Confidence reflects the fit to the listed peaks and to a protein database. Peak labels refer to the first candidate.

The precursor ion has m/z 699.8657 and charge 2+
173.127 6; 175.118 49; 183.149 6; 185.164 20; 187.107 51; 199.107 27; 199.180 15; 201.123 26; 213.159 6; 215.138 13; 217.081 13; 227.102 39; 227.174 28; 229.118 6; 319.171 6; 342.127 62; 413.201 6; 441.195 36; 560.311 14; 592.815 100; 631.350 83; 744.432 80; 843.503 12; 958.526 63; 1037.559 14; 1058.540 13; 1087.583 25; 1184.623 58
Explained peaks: {"y1 +R": 175.118, "y3 +GS": 319.171, "y5 +QL": 560.311, "y6 +A": 631.350, "y7 +L": 744.432, "y8 +V": 843.503, "y9 +D": 958.526, "y11 +PE": 1184.623, "y11 2+": 592.815, "b4": 441.195, "a2": 187.107, "a4": 413.201, "internal VL-CO": 185.164, "internal PE-CO": 199.107, "internal VL": 213.159, "internal PE": 227.102, "internal PED": 342.127}
Match: DVPEDVLAQLGSR (99%)
Modified residues: none | Molecular formula: C59H99N17O22 | Calculated monoisotopic mass: 1397.7151 Da | Matched intensity: 81% | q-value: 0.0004 | Stretches of unproven order: D1-V2, P3-E4, Q9-L10, G11-S12

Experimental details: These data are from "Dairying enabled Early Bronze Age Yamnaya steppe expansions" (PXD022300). Sample conditions: organism: Homo sapiens; material: dental calculus (ancient). Cleavage enzyme: trypsin. Acquisition was done on Q Exactive HF.